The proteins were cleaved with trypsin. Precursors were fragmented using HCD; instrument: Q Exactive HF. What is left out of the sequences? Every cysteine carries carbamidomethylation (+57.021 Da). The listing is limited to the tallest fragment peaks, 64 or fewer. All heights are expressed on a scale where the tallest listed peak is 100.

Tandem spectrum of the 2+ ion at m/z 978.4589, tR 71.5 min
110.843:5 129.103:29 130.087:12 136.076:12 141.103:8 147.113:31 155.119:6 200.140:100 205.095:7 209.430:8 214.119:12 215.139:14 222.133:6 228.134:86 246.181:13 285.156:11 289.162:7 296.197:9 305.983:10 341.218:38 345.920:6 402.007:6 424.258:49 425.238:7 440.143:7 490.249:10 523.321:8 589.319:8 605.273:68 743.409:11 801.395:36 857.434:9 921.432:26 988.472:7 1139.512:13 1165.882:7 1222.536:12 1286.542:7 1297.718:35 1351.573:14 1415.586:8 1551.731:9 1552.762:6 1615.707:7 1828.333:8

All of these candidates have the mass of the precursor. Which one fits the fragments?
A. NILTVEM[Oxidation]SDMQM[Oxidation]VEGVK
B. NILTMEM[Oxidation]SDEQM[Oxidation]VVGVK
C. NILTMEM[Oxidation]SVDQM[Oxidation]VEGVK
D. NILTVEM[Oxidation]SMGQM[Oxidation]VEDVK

Answer: D

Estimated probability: 95%
Assigned peaks:
200.140 a2
228.134 b2
424.258 b4-H2O
341.218 b3
147.113 y1
129.103 y1-H2O
921.432 y8
215.139 int LT
246.181 y2
1139.512 y10
130.087 y1-NH3
490.249 y4
857.434 y8-CH4SO
523.321 b5-H2O
589.319 y5
1415.586 y12
1286.542 y11
425.238 b4-NH3
1615.707 y14
988.472 y9-CH4SO